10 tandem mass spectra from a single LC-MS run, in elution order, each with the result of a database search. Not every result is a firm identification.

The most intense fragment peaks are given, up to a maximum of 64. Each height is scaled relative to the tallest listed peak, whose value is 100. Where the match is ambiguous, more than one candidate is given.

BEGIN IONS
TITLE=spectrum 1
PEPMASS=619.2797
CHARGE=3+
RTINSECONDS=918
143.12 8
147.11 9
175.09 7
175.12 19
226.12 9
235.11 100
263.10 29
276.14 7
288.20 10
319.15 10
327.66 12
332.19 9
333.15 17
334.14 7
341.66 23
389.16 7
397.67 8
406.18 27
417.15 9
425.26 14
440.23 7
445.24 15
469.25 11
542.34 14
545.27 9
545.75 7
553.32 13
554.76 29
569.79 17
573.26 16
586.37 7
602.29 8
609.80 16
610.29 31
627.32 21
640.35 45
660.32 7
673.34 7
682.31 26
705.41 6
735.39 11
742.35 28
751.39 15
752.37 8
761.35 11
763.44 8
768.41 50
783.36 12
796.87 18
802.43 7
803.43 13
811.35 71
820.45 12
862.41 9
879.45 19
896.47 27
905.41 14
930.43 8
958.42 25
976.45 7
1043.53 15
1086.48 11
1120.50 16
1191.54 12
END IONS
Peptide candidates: {"DFASDKAGSAYDSAHNAK with an M+1 precursor": 0.99}
Monoisotopic mass: 1853.8180 Da
Explained intensity: 31%
Residues the ladder does not order: D1-F2, S4-D5, G8-S9, S13-A14, N16-A17
Explained peaks:
| m/z | ion |
|---|---|
| 147.11 | y1 |
| 235.11 | a2 |
| 263.10 | b2 |
| 332.19 | y3 |
| 334.14 | b3 |
| 469.25 | y4 |
| 610.29 | y6-NH3 |
| 627.32 | y6 |
| 660.32 | y13 2+ |
| 742.35 | y7 |
| 761.35 | y15 2+ |
| 796.87 | y16 2+ |
| 905.41 | y8 |
| 976.45 | y9 |
| 1120.50 | y11 |
| 1191.54 | y12 |

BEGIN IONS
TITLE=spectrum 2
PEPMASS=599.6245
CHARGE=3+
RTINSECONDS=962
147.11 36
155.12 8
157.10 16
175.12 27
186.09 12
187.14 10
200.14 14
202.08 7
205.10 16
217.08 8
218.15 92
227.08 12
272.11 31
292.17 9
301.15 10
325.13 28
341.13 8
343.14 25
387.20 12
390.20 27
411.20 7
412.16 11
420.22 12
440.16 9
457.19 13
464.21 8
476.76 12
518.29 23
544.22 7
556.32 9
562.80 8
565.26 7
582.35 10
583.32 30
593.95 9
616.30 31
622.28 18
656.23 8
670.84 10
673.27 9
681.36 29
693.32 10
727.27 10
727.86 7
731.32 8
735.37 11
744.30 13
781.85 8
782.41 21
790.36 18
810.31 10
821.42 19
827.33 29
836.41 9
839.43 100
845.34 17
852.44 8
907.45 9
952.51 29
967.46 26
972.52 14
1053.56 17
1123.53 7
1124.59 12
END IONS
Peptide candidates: {"C(+39.99)KANSEATLGTYKGDAK": 0.75, "something else": 0.25}
Explained peaks:
| m/z | ion |
|---|---|
| 147.11 | y1 |
| 186.09 | int AN |
| 200.14 | y2-H2O |
| 202.08 | int NS |
| 217.08 | int SE |
| 218.15 | y2 |
| 272.11 | b2 |
| 292.17 | int YK |
| 301.15 | int KGD |
| 325.13 | b3-H2O |
| 343.14 | b3 |
| 390.20 | y4 |
| 420.22 | y8 2+ |
| 440.16 | b4-NH3 |
| 457.19 | b4 |
| 464.21 | int YKGD |
| 476.76 | y9 2+ |
| 518.29 | y5 |
| 544.22 | b5 |
| 562.80 | y11 2+ |
| 593.95 | precursor-NH3 3+ |
| 656.23 | b6-NH3 |
| 670.84 | y13 2+ |
| 673.27 | b6 |
| 681.36 | y6 |
| 727.27 | b7-NH3 |
| 727.86 | y14 2+ |
| 744.30 | b7 |
| 782.41 | y7 |
| 790.36 | b15 2+ |
| 821.42 | y8-H2O |
| 827.33 | b8-H2O |
| 839.43 | y8 |
| 845.34 | b8 |
| 952.51 | y9 |
| 1053.56 | y10 |
| 1124.59 | y11 |

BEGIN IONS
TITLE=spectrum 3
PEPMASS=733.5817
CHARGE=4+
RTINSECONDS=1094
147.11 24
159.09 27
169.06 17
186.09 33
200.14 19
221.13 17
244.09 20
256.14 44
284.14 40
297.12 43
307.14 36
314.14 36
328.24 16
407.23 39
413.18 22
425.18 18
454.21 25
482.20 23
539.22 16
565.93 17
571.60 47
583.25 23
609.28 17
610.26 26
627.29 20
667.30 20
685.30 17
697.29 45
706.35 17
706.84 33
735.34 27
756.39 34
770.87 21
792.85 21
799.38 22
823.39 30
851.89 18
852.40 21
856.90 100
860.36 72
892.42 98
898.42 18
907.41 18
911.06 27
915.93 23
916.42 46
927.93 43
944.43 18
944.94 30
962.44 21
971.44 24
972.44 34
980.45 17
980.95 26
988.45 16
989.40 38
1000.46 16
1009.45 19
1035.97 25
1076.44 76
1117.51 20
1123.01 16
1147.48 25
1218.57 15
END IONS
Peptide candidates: {"KAKPENDDGRSVN(+0.98)GAGDAASEYNEFC(+57.02)K with an M+1 precursor": 0.90}
Monoisotopic mass: 2929.2784 Da
Explained intensity: 50%
Protein: Protein ADP-ribosyltransferase PARP3 (PARP3, Q9FK91)
Residues the ladder does not order: K1-A2, P4-N13, G14-A15
Explained peaks:
| m/z | ion |
|---|---|
| 147.11 | y1 |
| 186.09 | int GAG |
| 200.14 | b2 |
| 244.09 | int EN |
| 307.14 | y2 |
| 328.24 | b3 |
| 454.21 | y3 |
| 571.60 | b17 3+ |
| 583.25 | y4 |
| 697.29 | y5 |
| 706.84 | b13 2+ |
| 770.87 | b15 2+ |
| 799.38 | b16 2+ |
| 856.90 | b17 2+ |
| 860.36 | y6 |
| 892.42 | b18 2+ |
| 911.06 | y25 3+ |
| 927.93 | b19 2+ |
| 962.44 | b20-H2O 2+ |
| 971.44 | b20 2+ |
| 989.40 | y7 |
| 1035.97 | b21 2+ |
| 1076.44 | y8 |
| 1117.51 | b22 2+ |
| 1147.48 | y9 |

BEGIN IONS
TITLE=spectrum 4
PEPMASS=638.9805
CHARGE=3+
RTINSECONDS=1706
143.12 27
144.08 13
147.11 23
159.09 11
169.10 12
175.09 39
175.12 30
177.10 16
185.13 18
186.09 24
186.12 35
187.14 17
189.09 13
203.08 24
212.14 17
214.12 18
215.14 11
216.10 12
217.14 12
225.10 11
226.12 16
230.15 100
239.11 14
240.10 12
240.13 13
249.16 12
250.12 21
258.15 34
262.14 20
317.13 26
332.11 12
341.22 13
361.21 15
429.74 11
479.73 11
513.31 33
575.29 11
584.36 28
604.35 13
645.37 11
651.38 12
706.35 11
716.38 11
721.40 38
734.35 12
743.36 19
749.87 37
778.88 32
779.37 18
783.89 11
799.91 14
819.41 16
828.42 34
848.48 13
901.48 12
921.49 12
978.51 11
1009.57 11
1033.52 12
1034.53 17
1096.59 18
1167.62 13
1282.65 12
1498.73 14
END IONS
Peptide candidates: {"MANVSEDASETKYLLDK with an M+1 precursor": 0.99}
Monoisotopic mass: 1912.9088 Da
Explained intensity: 22%
Residues the ladder does not order: M1-A2, E10-K12, Y13-L15
Explained peaks:
| m/z | ion |
|---|---|
| 147.11 | y1 |
| 175.09 | a2 |
| 203.08 | b2 |
| 262.14 | y2 |
| 317.13 | b3 |
| 332.11 | int SED |
| 651.38 | y5 |
| 706.35 | y12 2+ |
| 749.87 | y13 2+ |
| 1009.57 | y8 |
| 1096.59 | y9 |
| 1167.62 | y10 |
| 1282.65 | y11 |
| 1498.73 | y13 |

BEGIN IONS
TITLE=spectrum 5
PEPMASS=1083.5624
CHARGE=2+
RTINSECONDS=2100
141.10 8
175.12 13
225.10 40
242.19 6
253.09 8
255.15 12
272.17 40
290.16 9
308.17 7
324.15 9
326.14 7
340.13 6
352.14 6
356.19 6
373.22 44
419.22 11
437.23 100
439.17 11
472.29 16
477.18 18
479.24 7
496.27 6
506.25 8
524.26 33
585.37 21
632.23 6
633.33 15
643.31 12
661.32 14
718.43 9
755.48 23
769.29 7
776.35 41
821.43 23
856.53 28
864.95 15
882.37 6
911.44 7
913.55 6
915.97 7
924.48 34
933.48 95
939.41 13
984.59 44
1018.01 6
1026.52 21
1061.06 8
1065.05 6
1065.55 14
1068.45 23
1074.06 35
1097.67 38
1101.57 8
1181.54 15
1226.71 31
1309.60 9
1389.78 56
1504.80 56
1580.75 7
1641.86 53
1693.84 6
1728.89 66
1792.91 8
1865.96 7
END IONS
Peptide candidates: {"LWHSHDYEIQTGLLVTPR with an M+1 precursor": 0.99}
Monoisotopic mass: 2164.1065 Da
Explained intensity: 89%
Residues the ladder does not order: G12-L13
Explained peaks:
| m/z | ion |
|---|---|
| 175.12 | y1 |
| 225.10 | int HS |
| 253.09 | int HD |
| 255.15 | y2-NH3 |
| 272.17 | y2 |
| 324.15 | int WH |
| 340.13 | int SHD |
| 356.19 | y3-NH3 |
| 373.22 | y3 |
| 419.22 | b3-H2O |
| 437.23 | b3 |
| 472.29 | y4 |
| 477.18 | int HSHD |
| 496.27 | a4 |
| 506.25 | b4-H2O |
| 524.26 | b4 |
| 585.37 | y5 |
| 633.33 | a5 |
| 643.31 | b5-H2O |
| 661.32 | b5 |
| 755.48 | y7 |
| 776.35 | b6 |
| 821.43 | y14 2+ |
| 856.53 | y8 |
| 864.95 | y15 2+ |
| 924.48 | y16-H2O 2+ |
| 933.48 | y16 2+ |
| 939.41 | b7 |
| 984.59 | y9 |
| 1018.01 | y17-NH3 2+ |
| 1026.52 | y17 2+ |
| 1068.45 | b8 |
| 1074.06 | precursor-H2O 2+ |
| 1097.67 | y10 |
| 1181.54 | b9 |
| 1226.71 | y11 |
| 1309.60 | b10 |
| 1389.78 | y12 |
| 1504.80 | y13 |
| 1580.75 | b13 |
| 1641.86 | y14 |
| 1693.84 | b14 |
| 1728.89 | y15 |
| 1792.91 | b15 |
| 1865.96 | y16 |

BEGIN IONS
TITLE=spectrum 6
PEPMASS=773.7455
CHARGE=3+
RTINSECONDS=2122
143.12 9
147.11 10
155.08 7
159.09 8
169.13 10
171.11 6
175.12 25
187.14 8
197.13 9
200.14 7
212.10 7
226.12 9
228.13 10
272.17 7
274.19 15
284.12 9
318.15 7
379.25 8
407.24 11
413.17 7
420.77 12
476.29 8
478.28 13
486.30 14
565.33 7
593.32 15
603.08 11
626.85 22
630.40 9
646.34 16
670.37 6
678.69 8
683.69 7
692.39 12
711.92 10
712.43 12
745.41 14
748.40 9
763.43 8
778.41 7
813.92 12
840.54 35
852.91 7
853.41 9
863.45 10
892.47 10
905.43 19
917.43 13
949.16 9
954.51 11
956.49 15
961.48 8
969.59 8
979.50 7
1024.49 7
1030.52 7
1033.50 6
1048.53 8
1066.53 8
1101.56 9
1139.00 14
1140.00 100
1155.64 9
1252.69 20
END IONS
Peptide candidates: {"GVLHWVAESSPGEEPIKVEVR with an M+1 precursor": 0.99}
Monoisotopic mass: 2317.2066 Da
Explained intensity: 50%
Residues the ladder does not order: G1-L3, G12-E13, P15-I16, K17-E19
Explained peaks:
| m/z | ion |
|---|---|
| 143.12 | int VA-CO |
| 155.08 | int PG |
| 159.09 | Imm-W |
| 171.11 | int VA |
| 175.12 | y1 |
| 274.19 | y2 |
| 284.12 | int PGE |
| 379.25 | a4 |
| 407.24 | b4 |
| 413.17 | int PGEE |
| 420.77 | y7 2+ |
| 476.29 | y8-H2O 2+ |
| 565.33 | a5 |
| 593.32 | b5 |
| 626.85 | y11 2+ |
| 630.40 | y5 |
| 670.37 | y12 2+ |
| 683.69 | y18 3+ |
| 692.39 | b6 |
| 745.41 | b7-H2O |
| 763.43 | b7 |
| 778.41 | y14 2+ |
| 813.92 | y15 2+ |
| 840.54 | y7 |
| 863.45 | y16 2+ |
| 892.47 | b8 |
| 956.49 | y17 2+ |
| 961.48 | b9-H2O |
| 969.59 | y8 |
| 979.50 | b9 |
| 1048.53 | b10-H2O |
| 1066.53 | b10 |
| 1155.64 | y10 |
| 1252.69 | y11 |

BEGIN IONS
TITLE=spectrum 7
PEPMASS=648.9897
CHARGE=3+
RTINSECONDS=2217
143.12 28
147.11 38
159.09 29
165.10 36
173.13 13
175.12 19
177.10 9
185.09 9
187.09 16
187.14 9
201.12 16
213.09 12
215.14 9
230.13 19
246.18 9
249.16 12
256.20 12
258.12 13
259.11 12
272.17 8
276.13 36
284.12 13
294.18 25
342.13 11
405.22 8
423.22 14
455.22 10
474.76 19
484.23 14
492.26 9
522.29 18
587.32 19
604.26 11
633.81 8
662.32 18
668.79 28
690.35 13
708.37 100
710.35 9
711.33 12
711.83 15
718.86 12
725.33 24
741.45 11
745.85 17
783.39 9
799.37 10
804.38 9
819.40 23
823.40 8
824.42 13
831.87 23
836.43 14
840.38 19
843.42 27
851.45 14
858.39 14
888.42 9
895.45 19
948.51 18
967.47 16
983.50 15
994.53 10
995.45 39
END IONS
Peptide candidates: {"AWWEREHPDELFTVK with an M+2 precursor": 0.99}
Monoisotopic mass: 1941.9373 Da
Explained intensity: 32%
Residues the ladder does not order: A1-W2, W3-E6, F12-T13
Explained peaks:
| m/z | ion |
|---|---|
| 147.11 | y1 |
| 159.09 | Imm-W |
| 230.13 | a2 |
| 246.18 | y2 |
| 258.12 | b2 |
| 342.13 | int PDE |
| 455.22 | int PDEL |
| 474.76 | y8 2+ |
| 604.26 | b9 2+ |
| 668.79 | b10 2+ |
| 711.33 | b5-H2O |
| 725.33 | b11 2+ |
| 840.38 | b6-H2O |
| 843.42 | y13 2+ |
| 851.45 | y7 |
| 858.39 | b6 |
| 948.51 | y8 |
| 995.45 | b7 |

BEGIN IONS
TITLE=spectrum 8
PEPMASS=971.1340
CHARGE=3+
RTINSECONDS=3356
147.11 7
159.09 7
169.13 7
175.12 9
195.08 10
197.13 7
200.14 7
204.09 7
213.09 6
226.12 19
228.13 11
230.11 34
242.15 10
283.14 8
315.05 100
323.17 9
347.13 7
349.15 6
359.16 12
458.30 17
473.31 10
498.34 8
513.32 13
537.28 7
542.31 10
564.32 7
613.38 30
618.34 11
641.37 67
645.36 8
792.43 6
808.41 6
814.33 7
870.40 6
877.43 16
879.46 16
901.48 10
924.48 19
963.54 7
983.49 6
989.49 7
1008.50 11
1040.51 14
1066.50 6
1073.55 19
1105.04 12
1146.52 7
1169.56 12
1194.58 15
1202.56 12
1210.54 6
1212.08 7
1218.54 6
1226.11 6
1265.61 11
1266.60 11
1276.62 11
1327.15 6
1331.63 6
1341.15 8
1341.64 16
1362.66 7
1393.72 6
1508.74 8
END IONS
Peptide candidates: {"TQETLEEGC(+57.02)QLIDKAWESFGDVQVK with an M+1 precursor": 0.99}
Monoisotopic mass: 2909.3753 Da
Explained intensity: 32%
Protein: Succinate dehydrogenase [ubiquinone] flavoprotein subunit 1, mitochondrial (SDH1-1, O82663)
Residues the ladder does not order: T1-Q2, G8-I12, G20-D21, V22-V24
Explained peaks:
| m/z | ion |
|---|---|
| 147.11 | y1 |
| 159.09 | Imm-W |
| 213.09 | b2-NH3 |
| 230.11 | b2 |
| 359.16 | b3 |
| 473.31 | y4 |
| 645.36 | y6 |
| 792.43 | y7 |
| 814.33 | b7-NH3 |
| 870.40 | b8-H2O |
| 879.46 | y8 |
| 1008.50 | y9 |
| 1040.51 | y18 2+ |
| 1105.04 | y19 2+ |
| 1169.56 | y20 2+ |
| 1194.58 | y10 |
| 1210.54 | b21-H2O 2+ |
| 1226.11 | y21 2+ |
| 1265.61 | y11 |
| 1276.62 | y22 2+ |
| 1341.15 | y23 2+ |
| 1341.64 | y23 2+ M+1 |
| 1393.72 | y12 |
| 1508.74 | y13 |

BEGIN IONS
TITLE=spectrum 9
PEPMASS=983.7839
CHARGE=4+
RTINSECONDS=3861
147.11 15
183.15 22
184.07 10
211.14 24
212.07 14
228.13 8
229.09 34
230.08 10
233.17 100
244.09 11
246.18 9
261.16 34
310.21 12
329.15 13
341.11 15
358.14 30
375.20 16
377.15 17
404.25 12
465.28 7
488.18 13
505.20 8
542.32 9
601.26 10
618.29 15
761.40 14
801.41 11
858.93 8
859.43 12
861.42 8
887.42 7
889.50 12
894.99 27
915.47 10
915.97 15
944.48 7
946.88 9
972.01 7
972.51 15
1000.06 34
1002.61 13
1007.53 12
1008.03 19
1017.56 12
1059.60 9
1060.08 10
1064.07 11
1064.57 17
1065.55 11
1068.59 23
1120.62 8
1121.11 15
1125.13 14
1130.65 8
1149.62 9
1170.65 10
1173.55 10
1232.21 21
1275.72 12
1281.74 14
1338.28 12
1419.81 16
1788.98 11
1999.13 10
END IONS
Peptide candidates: {"FINNEFNDVYLVTILHPIPLEAFTLQKEEVSAVK with an M+1 precursor": 0.90, "FINNEFN(+0.98)DVYLVTILHPIPLEAFTLQKEEVSAVK": 0.05}
Monoisotopic mass: 3930.0819 Da
Explained intensity: 66%
Residues the ladder does not order: F1-I2, N4-E5, F6-V9, T13-I14, P17-I18, P19-T24, E28-V30, S31-A32
Explained peaks (top candidate):
| m/z | ion |
|---|---|
| 147.11 | y1 |
| 183.15 | int PI-CO |
| 211.14 | int PI |
| 228.13 | int IN |
| 229.09 | int NN |
| 230.08 | int ND |
| 233.17 | a2 |
| 244.09 | int NE |
| 246.18 | y2 |
| 261.16 | b2 |
| 329.15 | int NDV |
| 358.14 | int NNE |
| 375.20 | b3 |
| 377.15 | int FND |
| 404.25 | y4 |
| 465.28 | int TILH |
| 505.20 | int NNEF |
| 601.26 | b5-NH3 |
| 618.29 | b5 |
| 761.40 | y7 |
| 889.50 | y8 |
| 894.99 | y16 2+ |
| 946.88 | y25 3+ |
| 1000.06 | y18 2+ |
| 1017.56 | y9 |
| 1060.08 | y19-NH3 2+ |
| 1068.59 | y19 2+ |
| 1125.13 | y20 2+ |
| 1130.65 | y10 |
| 1232.21 | y22 2+ |
| 1281.74 | y23 2+ |
| 1338.28 | y24 2+ |
| 1419.81 | y25 2+ |
| 1788.98 | y16 |
| 1999.13 | y18 |

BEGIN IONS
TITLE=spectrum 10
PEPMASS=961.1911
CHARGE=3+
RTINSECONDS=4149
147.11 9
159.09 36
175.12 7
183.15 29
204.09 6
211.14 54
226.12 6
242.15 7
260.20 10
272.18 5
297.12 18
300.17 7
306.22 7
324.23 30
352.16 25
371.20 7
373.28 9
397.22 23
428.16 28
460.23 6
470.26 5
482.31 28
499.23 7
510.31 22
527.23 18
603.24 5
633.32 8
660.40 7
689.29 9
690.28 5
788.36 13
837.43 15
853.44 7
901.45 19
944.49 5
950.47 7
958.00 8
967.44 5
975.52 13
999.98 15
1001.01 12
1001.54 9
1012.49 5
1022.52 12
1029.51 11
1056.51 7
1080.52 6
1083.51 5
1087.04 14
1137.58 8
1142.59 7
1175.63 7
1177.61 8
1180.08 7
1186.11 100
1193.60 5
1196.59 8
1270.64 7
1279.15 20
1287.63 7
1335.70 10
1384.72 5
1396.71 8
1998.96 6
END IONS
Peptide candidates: {"LPLWPSADNAREEILSIWETADIIK with an M+1 precursor": 0.90}
Monoisotopic mass: 2879.5069 Da
Explained intensity: 52%
Residues the ladder does not order: L1-P2, S6-L15, S16-I17, W18-E19, T20-D22
Explained peaks:
| m/z | ion |
|---|---|
| 147.11 | y1 |
| 159.09 | Imm-W |
| 183.15 | a2 |
| 211.14 | b2 |
| 260.20 | y2 |
| 306.22 | b3-H2O |
| 324.23 | b3 |
| 373.28 | y3 |
| 397.22 | int PLW |
| 482.31 | a4 |
| 510.31 | b4 |
| 660.40 | y6 |
| 975.52 | y8 |
| 1137.58 | y20 2+ |
| 1175.63 | y10 |
| 1177.61 | y21-NH3 2+ |
| 1186.11 | y21 2+ |
| 1270.64 | y22-NH3 2+ |
| 1279.15 | y22 2+ |
| 1335.70 | y23 2+ |

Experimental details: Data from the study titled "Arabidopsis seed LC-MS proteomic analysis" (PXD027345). The sample is from Arabidopsis thaliana. Experimental condition: strain: Columbia-0; material: germinating seeds; genotype: wild type; extract: total protein, chloroform/methanol precipitation, tryptic digest. The enzyme used for digestion was trypsin. These are HCD spectra acquired on Q Exactive HF.